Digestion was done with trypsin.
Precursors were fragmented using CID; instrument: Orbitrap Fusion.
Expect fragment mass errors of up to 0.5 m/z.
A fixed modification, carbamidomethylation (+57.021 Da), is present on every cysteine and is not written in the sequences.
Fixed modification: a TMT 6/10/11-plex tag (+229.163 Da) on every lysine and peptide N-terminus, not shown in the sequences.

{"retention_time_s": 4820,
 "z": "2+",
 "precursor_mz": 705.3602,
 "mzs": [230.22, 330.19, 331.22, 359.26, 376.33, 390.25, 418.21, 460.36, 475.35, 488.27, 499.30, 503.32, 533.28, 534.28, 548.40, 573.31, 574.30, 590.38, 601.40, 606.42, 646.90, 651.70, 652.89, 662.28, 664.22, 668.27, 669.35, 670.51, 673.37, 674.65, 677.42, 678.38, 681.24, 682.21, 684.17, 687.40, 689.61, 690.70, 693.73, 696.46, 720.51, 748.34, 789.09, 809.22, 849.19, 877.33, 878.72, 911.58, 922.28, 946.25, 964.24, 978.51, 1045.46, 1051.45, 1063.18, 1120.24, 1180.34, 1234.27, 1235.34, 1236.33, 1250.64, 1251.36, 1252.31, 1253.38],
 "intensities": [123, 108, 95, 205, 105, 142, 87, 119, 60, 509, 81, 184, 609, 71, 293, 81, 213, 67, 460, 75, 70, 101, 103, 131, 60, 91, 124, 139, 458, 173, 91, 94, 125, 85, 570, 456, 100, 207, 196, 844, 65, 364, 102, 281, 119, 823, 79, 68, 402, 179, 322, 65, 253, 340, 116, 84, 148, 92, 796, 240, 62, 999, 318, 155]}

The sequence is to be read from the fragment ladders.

With a charge of 2+, the precursor at m/z 705.3602 amounts to 1408.706 Da as a neutral molecule.

y series | from C-terminus | start H2O + H+ (19.018):
y? 533.28: +514.26 = residues not identified by this step
y? 662.28: +129.00 = E
y? 809.22: +146.94 = F
y? 922.28: +113.06 = L/I
y? 1051.45: +129.17 = E
Remaining mass between the last y ion and MH+: 358.26 = E with the terminal +229.16

b ions read from the N-terminal end; the starting point is a proton (1.007):
b1 359.26: +358.25 = E with the terminal +229.16
b2 488.27: +129.01 = E
b3 601.40: +113.13 = L/I
b4 748.34: +146.94 = F
b5 877.33: +128.99 = E
b6 964.24: +86.91 = S
b? 1235.34: +271.10 = a gap (could be D + R, in either order)
Subtract the last b ion from the whole peptide (MH+, less water): 156.36 = R

Sequence with mass gaps: EELFES[271.10 Da]R. L is written for L/I.

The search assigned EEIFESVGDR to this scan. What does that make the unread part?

VGD weighs 271.117, for the gap of 271.10.
Calculated mass 1408.704 Da; observed 1408.706 Da.

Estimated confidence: almost certain
Interpreted peaks: {"b1": 359.26, "a2": 460.36, "b2": 488.27, "y5": 533.28, "y5 M+1": 534.28, "a3": 573.31, "b3": 601.40, "y6": 662.28, "parent-H2O^2": 696.46, "a4": 720.51, "b4": 748.34, "y7": 809.22, "b5": 877.33, "y8": 922.28, "b6": 964.24, "b7-H2O": 1045.46, "y9": 1051.45, "b9": 1235.34, "b9 M+1": 1236.33}